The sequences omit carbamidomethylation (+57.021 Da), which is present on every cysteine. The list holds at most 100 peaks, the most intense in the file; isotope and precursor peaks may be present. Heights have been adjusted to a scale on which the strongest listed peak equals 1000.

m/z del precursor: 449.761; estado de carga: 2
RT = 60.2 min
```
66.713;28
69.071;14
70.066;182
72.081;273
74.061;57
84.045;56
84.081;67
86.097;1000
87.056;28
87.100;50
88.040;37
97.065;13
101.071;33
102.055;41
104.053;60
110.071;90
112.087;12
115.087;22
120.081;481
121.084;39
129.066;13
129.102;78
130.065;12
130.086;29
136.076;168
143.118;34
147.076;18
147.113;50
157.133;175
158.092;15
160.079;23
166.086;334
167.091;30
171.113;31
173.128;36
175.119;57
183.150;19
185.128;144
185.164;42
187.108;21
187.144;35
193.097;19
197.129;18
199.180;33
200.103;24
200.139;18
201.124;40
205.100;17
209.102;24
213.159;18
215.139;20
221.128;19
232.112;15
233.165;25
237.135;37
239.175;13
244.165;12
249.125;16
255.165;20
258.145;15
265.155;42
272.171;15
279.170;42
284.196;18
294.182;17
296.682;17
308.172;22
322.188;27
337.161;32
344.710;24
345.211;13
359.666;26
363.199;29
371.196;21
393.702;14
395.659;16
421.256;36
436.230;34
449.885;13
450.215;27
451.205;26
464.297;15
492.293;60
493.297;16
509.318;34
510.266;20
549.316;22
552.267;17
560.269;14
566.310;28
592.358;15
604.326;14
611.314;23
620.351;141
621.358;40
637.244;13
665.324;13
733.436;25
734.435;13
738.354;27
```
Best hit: AIVHAQLF, very likely
Modified residues: none; Chemical formula: C43H67N11O10; Monoisotopic mass: 897.5072 Da; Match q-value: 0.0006; Protein: Lipid binding protein (GL50803_005800, A0A644F1D4); Position in protein: 201-208; Protein's organism: Giardia intestinalis; Observed mass: 897.507 Da; Residues whose order the peaks leave open: A1-I2
What each peak is:
imm. V: 72.081
imm. Q-NH3: 84.045
imm. L/I: 86.097
imm. L/I M+1: 87.100
imm. Q: 101.071
imm. H: 110.071
imm. F: 120.081
imm. F M+1: 121.084
a2: 157.133
y1: 166.086
y1 M+1: 167.091
b2: 185.128
internal IV-CO: 185.164
internal AQ: 200.103
internal HA: 209.102
internal IV: 213.159
internal VH: 237.135
y2: 279.170
b3: 284.196
internal VHA: 308.172
internal HAQ: 337.161
b4: 421.256
internal VHAQ: 436.230
a5: 464.297
b5: 492.293
b5 M+1: 493.297
a6: 592.358
b6: 620.351
b6 M+1: 621.358
b7: 733.436
b7 M+1: 734.435

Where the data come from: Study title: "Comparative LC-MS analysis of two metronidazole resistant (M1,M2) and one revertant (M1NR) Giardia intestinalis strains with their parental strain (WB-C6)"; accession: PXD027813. Origin (species): Giardia lamblia ATCC 50803. Sample conditions: material: trophozoite cells; medium: TYI-S-33; strain: WB-C6; genotype: parental, metronidazole sensitive. Peptides were produced with trypsin as the protease. Fragment spectra were generated by HCD and measured on Q Exactive Plus.